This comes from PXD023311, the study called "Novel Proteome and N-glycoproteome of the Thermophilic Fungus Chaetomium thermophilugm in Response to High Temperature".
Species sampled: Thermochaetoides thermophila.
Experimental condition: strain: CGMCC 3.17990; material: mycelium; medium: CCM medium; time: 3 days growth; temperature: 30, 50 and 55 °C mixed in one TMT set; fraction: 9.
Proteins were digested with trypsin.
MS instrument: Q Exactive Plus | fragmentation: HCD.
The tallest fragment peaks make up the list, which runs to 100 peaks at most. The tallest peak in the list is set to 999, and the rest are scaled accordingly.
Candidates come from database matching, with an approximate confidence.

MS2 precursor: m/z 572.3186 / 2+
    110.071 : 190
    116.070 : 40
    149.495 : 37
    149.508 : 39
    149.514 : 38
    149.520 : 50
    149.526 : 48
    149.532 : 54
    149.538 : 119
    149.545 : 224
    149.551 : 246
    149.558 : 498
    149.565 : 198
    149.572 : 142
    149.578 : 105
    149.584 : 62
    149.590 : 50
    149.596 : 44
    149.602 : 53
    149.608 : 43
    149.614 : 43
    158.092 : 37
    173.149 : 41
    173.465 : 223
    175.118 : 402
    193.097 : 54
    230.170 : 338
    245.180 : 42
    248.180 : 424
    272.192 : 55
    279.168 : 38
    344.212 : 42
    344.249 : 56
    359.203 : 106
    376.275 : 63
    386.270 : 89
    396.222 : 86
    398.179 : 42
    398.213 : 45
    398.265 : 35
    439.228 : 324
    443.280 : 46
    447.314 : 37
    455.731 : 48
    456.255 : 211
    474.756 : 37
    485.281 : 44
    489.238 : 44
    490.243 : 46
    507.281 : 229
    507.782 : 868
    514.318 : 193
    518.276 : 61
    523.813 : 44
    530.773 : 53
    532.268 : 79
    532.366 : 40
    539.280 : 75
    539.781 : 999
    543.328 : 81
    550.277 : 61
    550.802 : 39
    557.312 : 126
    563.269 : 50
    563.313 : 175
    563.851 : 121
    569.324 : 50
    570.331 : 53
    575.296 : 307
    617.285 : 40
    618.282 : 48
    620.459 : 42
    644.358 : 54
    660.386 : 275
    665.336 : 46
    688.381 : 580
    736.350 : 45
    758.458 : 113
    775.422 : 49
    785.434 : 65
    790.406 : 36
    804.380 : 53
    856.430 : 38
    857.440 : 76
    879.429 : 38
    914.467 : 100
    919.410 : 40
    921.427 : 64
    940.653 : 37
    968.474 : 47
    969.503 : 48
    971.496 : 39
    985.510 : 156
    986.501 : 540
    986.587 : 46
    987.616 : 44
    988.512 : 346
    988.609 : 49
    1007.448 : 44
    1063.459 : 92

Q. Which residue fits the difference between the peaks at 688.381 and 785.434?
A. The difference is 97.053, which corresponds to proline (P), residue mass 97.053.

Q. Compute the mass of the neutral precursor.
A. Computed: 1142.623 Da. Method: (m/z − 1.00728) × 2.

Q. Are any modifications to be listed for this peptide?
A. Yes. What should be reported: a TMT 6/10/11-plex tag on the N-terminus.

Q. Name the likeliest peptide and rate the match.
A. (+229.16)-GGSSGIPPSR
Posterior probability: 99%
Also possible: none close

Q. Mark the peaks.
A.
175.118,y1
359.203,y3
456.255,y4
857.440,y9
344.212,b2
518.276,b4
575.296,b5
688.381,b6
785.434,b7
158.092,y1-NH3
439.228,y4-NH3
660.386,a6
563.313,prec-H2O++
230.170,whole tag
Likely co-fragmented peptide: (+229.16)-NVAHGSDSVENAER (3+), giving b2 443.280, y4 489.238, b3 514.318, y5 618.282, y7 804.380, y8 919.410, y10 1063.459